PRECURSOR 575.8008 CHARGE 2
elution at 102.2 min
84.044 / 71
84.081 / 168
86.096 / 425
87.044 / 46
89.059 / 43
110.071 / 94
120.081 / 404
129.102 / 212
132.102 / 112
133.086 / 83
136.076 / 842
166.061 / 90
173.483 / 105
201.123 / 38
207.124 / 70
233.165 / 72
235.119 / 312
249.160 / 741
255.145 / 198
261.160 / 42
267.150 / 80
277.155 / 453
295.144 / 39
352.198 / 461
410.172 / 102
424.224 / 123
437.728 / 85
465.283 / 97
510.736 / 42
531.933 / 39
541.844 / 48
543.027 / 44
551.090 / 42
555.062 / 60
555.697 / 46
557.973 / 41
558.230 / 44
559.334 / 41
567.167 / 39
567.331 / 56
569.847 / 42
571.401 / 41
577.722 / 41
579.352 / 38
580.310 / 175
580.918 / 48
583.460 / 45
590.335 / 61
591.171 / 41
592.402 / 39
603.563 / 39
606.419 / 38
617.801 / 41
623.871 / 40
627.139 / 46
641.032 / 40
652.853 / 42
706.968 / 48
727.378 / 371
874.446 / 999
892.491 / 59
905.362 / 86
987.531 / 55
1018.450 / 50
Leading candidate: YLFFDLPHV (very strong)
Modifications: none
Formula: C59H79N11O13
Monoisotopic mass: 1149.5859 Da
Intensity explained: 72%
Bonds covered: 7 of 8
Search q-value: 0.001
Stretches of unproven order: H8-V9
Fragment assignments: {"86.096": "imm L/I", "110.071": "imm H", "120.081": "imm F", "136.076": "imm Y", "207.124": "int PH-CO", "233.165": "int LF-CO", "235.119": "int PH", "249.160": "a2", "255.145": "y2", "261.160": "int LF", "267.150": "int FF-CO", "277.155": "b2", "295.144": "int FF", "352.198": "y3", "410.172": "int FFD", "424.224": "b3", "437.728": "y7²⁺", "465.283": "y4", "580.310": "y5", "727.378": "y6", "874.446": "y7", "987.531": "y8"}

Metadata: The sample analysed here came from Homo sapiens. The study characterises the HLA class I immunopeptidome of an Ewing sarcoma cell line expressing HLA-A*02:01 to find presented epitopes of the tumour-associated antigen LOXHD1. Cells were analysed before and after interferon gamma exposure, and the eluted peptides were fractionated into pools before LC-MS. Recorded for this sample: run type: fraction series; strain: SK-N-MC expressing HLA-A*02:01; material: cells; health: Ewing sarcoma; treatment: interferon gamma; dose: 100 IU/mL; time: 24 h; extract: HLA class I peptides (bb7.2 immunoprecipitation); fraction: 6. The spectra come from peptides that were not subjected to protease digestion. Data were collected with HCD fragmentation on Orbitrap Fusion.